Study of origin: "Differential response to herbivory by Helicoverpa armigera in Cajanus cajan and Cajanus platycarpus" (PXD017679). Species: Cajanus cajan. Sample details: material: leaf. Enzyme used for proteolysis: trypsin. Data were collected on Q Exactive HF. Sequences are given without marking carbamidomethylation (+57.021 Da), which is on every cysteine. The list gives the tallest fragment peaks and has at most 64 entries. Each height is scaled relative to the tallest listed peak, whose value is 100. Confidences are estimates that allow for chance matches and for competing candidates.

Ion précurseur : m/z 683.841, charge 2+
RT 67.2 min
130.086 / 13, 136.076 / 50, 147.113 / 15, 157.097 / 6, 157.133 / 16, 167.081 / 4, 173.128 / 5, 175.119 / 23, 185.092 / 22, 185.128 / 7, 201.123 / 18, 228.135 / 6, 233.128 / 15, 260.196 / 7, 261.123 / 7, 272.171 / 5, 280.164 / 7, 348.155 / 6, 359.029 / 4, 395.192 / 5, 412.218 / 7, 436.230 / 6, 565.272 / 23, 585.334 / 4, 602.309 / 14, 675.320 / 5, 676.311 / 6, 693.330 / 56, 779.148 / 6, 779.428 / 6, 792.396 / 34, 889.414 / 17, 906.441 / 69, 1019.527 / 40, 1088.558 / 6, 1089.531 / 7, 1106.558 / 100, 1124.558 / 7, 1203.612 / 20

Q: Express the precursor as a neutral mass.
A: The m/z less the proton mass (1.00728), all multiplied by 2, is 1365.667 Da.

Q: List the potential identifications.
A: YPSLNVQENFR
ID confidence: 0.99

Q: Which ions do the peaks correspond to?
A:
175.119 y1 +R
436.230 y3 +NF
565.272 y4 +E
693.330 y5 +Q
792.396 y6 +V
906.441 y7 +N
1019.527 y8 +L
1106.558 y9 +S
1203.612 y10 +P
602.309 y10++
261.123 b2 +YP
348.155 b3 +S
889.414 y7-NH3
1089.531 y9-NH3
233.128 a2
157.097 internal-PS-CO
167.081 internal-PS-H2O
173.128 internal-SL-CO
185.092 internal-PS
201.123 internal-SL
228.135 internal-LN
412.218 internal-PSLN
136.076 immonium Y

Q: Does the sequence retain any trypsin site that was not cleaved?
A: The peptide contains none.

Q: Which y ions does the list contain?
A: y1, y3, y4, y5, y6, y7, y8, y9 and y10.